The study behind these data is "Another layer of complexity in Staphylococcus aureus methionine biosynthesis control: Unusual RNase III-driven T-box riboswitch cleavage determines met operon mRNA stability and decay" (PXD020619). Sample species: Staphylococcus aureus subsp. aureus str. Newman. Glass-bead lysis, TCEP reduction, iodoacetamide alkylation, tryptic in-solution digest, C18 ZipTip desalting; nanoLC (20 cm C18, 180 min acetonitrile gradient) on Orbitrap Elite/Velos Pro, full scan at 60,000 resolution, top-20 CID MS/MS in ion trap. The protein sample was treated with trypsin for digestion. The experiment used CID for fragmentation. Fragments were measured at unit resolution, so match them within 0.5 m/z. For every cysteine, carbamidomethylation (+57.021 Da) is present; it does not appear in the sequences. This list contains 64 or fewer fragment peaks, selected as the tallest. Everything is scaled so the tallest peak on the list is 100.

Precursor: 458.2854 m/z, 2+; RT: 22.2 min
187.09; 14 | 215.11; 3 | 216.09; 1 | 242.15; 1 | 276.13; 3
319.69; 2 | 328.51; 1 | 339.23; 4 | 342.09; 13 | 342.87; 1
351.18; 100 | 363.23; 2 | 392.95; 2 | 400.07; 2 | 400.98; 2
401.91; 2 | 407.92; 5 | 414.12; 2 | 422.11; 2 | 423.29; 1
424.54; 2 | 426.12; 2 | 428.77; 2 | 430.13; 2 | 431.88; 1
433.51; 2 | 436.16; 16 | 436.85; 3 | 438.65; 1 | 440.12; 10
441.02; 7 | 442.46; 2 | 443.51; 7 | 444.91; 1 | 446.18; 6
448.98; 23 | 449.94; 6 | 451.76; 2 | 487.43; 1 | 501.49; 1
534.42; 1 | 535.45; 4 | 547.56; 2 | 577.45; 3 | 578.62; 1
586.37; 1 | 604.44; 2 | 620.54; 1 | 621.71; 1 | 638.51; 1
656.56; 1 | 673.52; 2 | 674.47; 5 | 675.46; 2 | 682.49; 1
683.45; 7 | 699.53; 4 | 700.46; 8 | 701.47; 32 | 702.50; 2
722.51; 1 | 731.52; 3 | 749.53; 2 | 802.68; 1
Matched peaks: 187.09 = a2+, 215.11 = b2+, 339.23 = y3+, 351.18 = y6++, 407.92 = y7++, 448.98 = parent-H2O++, 577.45 = b5+, 578.62 = b5+ isotope, 674.47 = b6+, 675.46 = b6+ isotope, 683.45 = y6-H2O+, 701.47 = y6+, 702.50 = y6+ isotope, 731.52 = b7+
Possible identities:
1) TIPVR[Label:13C(6)15N(4)]PGR[Label:13C(6)15N(4)] (0.99)
Calculated monoisotopic mass: 914.5565 Da; Precursor error: -0.2 ppm; Intensity explained: 58%; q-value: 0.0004; Species: Staphylococcus aureus